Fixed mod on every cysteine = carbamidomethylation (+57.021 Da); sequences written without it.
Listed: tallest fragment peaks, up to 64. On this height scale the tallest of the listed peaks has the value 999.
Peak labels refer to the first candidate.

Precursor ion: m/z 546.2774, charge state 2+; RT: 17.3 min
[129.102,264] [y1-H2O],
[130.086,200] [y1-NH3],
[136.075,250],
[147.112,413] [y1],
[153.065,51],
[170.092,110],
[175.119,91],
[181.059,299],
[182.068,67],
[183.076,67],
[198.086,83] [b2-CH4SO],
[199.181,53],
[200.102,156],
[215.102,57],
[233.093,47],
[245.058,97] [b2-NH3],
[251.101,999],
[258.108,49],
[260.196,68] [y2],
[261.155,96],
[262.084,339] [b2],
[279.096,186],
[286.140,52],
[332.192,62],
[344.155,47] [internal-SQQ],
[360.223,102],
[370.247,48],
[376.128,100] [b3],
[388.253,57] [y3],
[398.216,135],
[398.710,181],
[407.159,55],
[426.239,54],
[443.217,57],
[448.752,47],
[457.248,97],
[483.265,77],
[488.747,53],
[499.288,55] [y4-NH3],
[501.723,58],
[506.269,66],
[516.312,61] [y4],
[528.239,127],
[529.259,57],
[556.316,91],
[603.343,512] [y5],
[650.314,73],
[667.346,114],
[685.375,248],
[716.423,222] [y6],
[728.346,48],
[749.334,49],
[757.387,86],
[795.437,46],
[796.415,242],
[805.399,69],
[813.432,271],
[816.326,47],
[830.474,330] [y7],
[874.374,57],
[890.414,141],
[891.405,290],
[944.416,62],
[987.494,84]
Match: NM[Oxidation]NISQQLK (confidence 99%)
Theoretical neutral mass: 1090.5441 Da; Precursor mass error: -3.5 ppm; Cleavages seen: 7 of 8; Order not shown by the fragments: N1-M2

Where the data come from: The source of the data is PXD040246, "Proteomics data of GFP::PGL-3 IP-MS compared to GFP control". The sample was taken from Caenorhabditis elegans. Recorded for this sample: material: embryos; treatment: heat stress (26 °C); extract: GFP-Trap immunoprecipitation. Digest: trypsin. Setup: Orbitrap Exploris 480, HCD.